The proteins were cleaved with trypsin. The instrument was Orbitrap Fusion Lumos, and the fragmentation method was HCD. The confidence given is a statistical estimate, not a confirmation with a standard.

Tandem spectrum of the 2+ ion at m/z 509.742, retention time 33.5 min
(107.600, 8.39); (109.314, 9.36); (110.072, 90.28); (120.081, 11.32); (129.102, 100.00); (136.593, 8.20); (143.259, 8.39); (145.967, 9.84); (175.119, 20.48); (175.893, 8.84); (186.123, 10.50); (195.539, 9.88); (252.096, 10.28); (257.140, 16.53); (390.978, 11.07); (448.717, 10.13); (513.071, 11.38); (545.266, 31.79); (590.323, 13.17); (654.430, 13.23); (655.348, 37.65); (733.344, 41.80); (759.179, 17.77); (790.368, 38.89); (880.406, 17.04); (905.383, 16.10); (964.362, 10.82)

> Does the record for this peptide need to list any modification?
No modifications to list.

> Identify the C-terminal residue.
Arginine [R].

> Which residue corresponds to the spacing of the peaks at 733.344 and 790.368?
The residue mass of glycine (G) is 57.021, which matches the gap of 57.024.

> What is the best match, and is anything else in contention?
IDGSTPSADR (secure, 99%)

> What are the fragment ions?
175.119: y1; 545.266: y5; 733.344: y7; 790.368: y8

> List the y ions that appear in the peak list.
y1, y5, y7 and y8.

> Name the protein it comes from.
SWI/SNF-related matrix-associated actin-dependent regulator of chromatin subfamily A-like protein 1 (Smarcal1, Q8BJL0), residues 713 to 722.

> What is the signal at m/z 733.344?
The identity of the m/z 733.344 peak is y7: the last 7 residues (STPSADR), charge 1+.

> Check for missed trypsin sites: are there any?
The peptide contains none.